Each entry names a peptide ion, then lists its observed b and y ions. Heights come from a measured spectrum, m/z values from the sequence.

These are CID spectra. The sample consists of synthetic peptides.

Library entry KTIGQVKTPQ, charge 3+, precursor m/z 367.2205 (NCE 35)
147.076 = 14.6 y1
200.631 = 5.5 b4 2+
230.150 = 5.5 b2
237.140 = 3.6 y4 2+
244.129 = 14.6 y2
264.661 = 87.3 b5 2+
286.674 = 18.2 y5 2+
314.195 = 43.6 b6 2+
343.234 = 25.5 b3
345.177 = 16.4 y3
350.703 = 25.5 y6 2+
378.242 = 7.3 b7 2+
379.214 = 9.1 y7 2+
400.255 = 27.3 b4
428.766 = 34.5 b8 2+
435.756 = 5.5 y8 2+
473.272 = 100.0 y4
477.293 = 94.5 b9 2+
486.280 = 96.4 y9 2+
528.314 = 80.0 b5
572.340 = 72.7 y5
627.382 = 9.1 b6

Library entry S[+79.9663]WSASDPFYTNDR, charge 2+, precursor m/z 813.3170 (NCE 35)
290.146 = 1.0 y2
354.085 = 14.0 b2
404.189 = 7.0 y3
441.117 = 9.0 b3
456.714 = 3.0 y7 2+
505.237 = 39.0 y4
512.154 = 4.0 b4
514.228 = 2.0 y8 2+
557.744 = 5.0 y9 2+
593.262 = 3.0 y10 2+
599.186 = 7.0 b5
636.778 = 2.0 y11 2+
668.300 = 29.0 y5
714.213 = 19.0 b6
729.818 = 4.0 y12 2+
912.421 = 100.0 y7
958.334 = 6.0 b8
1027.448 = 38.0 y8
1114.480 = 42.0 y9
1121.398 = 11.0 b9
1185.517 = 19.0 y10
1222.445 = 2.0 b10
1272.549 = 19.0 y11
1336.488 = 1.0 b11
1451.515 = 2.0 b12

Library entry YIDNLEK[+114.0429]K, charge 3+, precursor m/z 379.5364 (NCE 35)
147.113 = 6.0 y1
195.129 = 3.0 y2 2+
259.650 = 12.0 y3 2+
277.155 = 30.0 b2
316.192 = 13.0 y4 2+
373.214 = 52.0 y5 2+
389.251 = 65.0 y2
392.182 = 3.0 b3
430.727 = 100.0 y6 2+
487.269 = 25.0 y7 2+
495.748 = 7.0 b7 2+
506.225 = 52.0 b4
518.293 = 65.0 y3
619.309 = 21.0 b5
631.377 = 7.0 y4
745.420 = 1.0 y5
748.351 = 1.0 b6

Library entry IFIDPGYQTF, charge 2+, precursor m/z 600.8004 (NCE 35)
261.160 = 21.0 b2
267.134 = 7.0 y2
374.244 = 15.0 b3
395.193 = 13.0 y3
489.271 = 93.0 b4
558.256 = 3.0 y4
586.324 = 8.0 b5
615.277 = 1.0 y5
643.345 = 3.0 b6
712.330 = 100.0 y6
806.408 = 21.0 b7
827.357 = 28.0 y7
934.467 = 12.0 b8
940.441 = 1.0 y8
1035.515 = 16.0 b9

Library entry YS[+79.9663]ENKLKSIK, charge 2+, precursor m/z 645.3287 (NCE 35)
260.197 = 12.0 y2
331.069 = 15.0 b2
347.229 = 26.0 y3
351.628 = 1.0 b5 2+
415.777 = 21.0 y7 2+
460.112 = 14.0 b3
472.218 = 8.0 b7 2+
475.324 = 22.0 y4
480.298 = 47.0 y8 2+
515.734 = 7.0 b8 2+
563.797 = 18.0 y9 2+
572.276 = 12.0 b9 2+
574.154 = 4.0 b4
588.408 = 100.0 y5
716.503 = 13.0 y6
815.333 = 5.0 b6
830.546 = 29.0 y7
943.428 = 36.0 b7
959.588 = 15.0 y8
1143.545 = 26.0 b9

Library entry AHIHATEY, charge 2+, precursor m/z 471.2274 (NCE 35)
182.081 = 21.0 y1
209.103 = 11.0 b2
311.124 = 5.0 y2
316.169 = 8.0 b6 2+
322.187 = 5.0 b3
367.179 = 8.0 y6 2+
380.690 = 100.0 b7 2+
412.171 = 7.0 y3
435.709 = 9.0 y7 2+
459.246 = 46.0 b4
483.209 = 1.0 y4
530.283 = 14.0 b5
620.267 = 3.0 y5
631.331 = 22.0 b6
733.352 = 12.0 y6
760.374 = 35.0 b7

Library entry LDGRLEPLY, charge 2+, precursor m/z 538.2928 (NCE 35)
182.081 = 21.0 y1
229.118 = 3.0 b2
295.165 = 5.0 y2
391.214 = 14.0 b7 2+
392.218 = 77.0 y3
442.241 = 3.0 b4
447.756 = 100.0 b8 2+
481.751 = 2.0 y8 2+
521.261 = 5.0 y4
555.325 = 5.0 b5
684.367 = 100.0 b6
781.420 = 12.0 b7
847.467 = 7.0 y7
894.504 = 60.0 b8
962.494 = 2.0 y8

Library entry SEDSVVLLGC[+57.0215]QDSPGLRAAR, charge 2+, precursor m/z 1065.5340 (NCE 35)
317.193 = 1.0 y3
332.109 = 1.0 b3
419.141 = 2.0 b4
473.294 = 1.0 y4
518.209 = 2.0 b5
586.378 = 2.0 y5
615.804 = 1.0 y11 2+
617.278 = 3.0 b6
643.400 = 3.0 y6
644.315 = 4.0 y12 2+
700.857 = 2.0 y13 2+
730.362 = 5.0 b7
740.453 = 7.0 y7
757.399 = 4.0 y14 2+
806.933 = 4.0 y15 2+
827.485 = 100.0 y8
843.446 = 5.0 b8
856.467 = 4.0 y16 2+
900.467 = 88.0 b9
907.441 = 2.0 b17 2+
942.512 = 4.0 y9
957.497 = 21.0 y18 2+
1022.018 = 7.0 y19 2+
1230.601 = 1.0 y11
1287.622 = 3.0 y12
1303.583 = 15.0 b12
1955.949 = 4.0 b19

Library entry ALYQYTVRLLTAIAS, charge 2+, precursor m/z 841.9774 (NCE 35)
290.171 = 3.0 y3
361.208 = 2.0 y4
462.256 = 8.0 y5
476.250 = 2.0 b4
554.811 = 2.0 b9 2+
575.340 = 5.0 y6
611.353 = 4.0 b10 2+
639.314 = 2.0 b5
661.877 = 11.0 b11 2+
668.385 = 4.0 y12 2+
688.424 = 100.0 y7
697.396 = 42.0 b12 2+
740.361 = 11.0 b6
749.917 = 5.0 y13 2+
753.938 = 71.0 b13 2+
789.456 = 69.0 b14 2+
806.459 = 3.0 y14 2+
943.594 = 1.0 y9
995.531 = 2.0 b8
1044.641 = 1.0 y10
1108.615 = 4.0 b9
1221.699 = 16.0 b10
1322.747 = 6.0 b11
1393.784 = 18.0 b12

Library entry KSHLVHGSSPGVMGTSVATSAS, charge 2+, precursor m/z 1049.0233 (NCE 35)
436.204 = 2.0 y5
466.277 = 2.0 b4
535.272 = 1.0 y6
565.346 = 8.0 b5
593.820 = 1.0 b12 2+
622.304 = 3.0 y7
659.340 = 3.0 b13 2+
687.851 = 2.0 b14 2+
702.405 = 12.0 b6
723.352 = 2.0 y8
738.375 = 4.0 b15 2+
759.426 = 5.0 b7
780.373 = 3.0 y9
781.891 = 2.0 b16 2+
816.388 = 2.0 y18 2+
831.425 = 22.0 b17 2+
846.458 = 8.0 b8
866.944 = 45.0 b18 2+
872.930 = 2.0 y19 2+
911.414 = 7.0 y10
917.467 = 39.0 b19 2+
933.490 = 25.0 b9
941.460 = 9.0 y20 2+
960.983 = 28.0 b20 2+
984.976 = 16.0 y21 2+
996.502 = 100.0 b21 2+
1010.482 = 2.0 y11